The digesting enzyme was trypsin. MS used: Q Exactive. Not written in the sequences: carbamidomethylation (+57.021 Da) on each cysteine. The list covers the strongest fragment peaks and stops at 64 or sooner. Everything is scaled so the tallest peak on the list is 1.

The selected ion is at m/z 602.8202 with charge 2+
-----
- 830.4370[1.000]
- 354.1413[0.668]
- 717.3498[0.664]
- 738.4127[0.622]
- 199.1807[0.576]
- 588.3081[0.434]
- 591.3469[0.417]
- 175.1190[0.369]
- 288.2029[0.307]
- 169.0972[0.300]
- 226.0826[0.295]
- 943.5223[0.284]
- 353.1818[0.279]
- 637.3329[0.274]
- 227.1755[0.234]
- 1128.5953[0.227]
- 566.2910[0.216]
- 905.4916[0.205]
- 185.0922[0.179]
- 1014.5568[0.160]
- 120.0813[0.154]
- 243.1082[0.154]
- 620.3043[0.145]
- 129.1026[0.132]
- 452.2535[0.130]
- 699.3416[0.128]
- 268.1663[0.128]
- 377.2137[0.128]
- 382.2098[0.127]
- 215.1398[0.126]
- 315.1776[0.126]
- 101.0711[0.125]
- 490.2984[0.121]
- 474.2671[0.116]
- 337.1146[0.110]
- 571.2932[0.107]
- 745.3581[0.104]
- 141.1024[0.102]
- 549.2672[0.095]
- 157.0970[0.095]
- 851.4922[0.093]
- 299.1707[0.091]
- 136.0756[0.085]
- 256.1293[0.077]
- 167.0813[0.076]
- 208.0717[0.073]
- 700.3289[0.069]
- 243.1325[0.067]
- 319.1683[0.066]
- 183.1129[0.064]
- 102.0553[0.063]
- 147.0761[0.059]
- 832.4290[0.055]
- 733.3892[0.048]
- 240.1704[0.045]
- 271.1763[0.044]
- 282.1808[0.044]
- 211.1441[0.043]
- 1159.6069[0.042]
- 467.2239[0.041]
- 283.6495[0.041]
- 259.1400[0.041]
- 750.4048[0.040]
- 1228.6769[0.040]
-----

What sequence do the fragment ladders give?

A precursor at m/z 602.8202 with charge 2+ means a neutral mass of 1203.626 Da.

The y ladder begins at 19.018 (water plus a proton) and is read from the C-terminus:
y1 175.1190: +156.1012 = R
y3 377.2137: +202.0947 = possibly A + M, or T + T
y4 490.2984: +113.0847 = L/I
y5 591.3469: +101.0485 = T
y6 738.4127: +147.0658 = F
y7 851.4922: +113.0795 = L/I
Between the last y ion and the whole peptide (MH+): 353.14 = a gap (residues unknown)

Take a proton (1.007) as the start and read the b series from the N-terminus:
b(n) 226.0826: +225.0753 = a gap (residues unknown)
b(n) 354.1413: +128.0587 = Q
b(n) 467.2239: +113.0826 = L/I

From these steps alone: [225.0753]QLFTL[202.0947]R. Mass does not tell L from I, so L stands for either.

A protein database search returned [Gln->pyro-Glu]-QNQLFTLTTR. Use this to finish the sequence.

[Gln->pyro-Glu]-QN weighs 225.075, for the gap of 225.0753.
TT weighs 202.095, for the gap of 202.0947.
Calculated mass 1203.625 Da; observed 1203.626 Da.

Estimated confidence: near certain, 99%
Fragment ions:
mz,ion
101.07,imm(Q)
120.08,imm(F)
175.12,y1
208.07,b2-H2O
226.08,b2
259.14,y2-NH3
337.11,b3-NH3
354.14,b3
377.21,y3
467.22,b4
490.30,y4
591.35,y5
738.41,y6
851.49,y7
Likely also present: ILPSPAVNALLENGELR, 3+, precursor 602.68. Ions: b2 227.18, y2 288.20, y4 474.27, y5 588.31, y6 717.35, y7 830.44, y8 943.52, y9 1014.56, y10 1128.60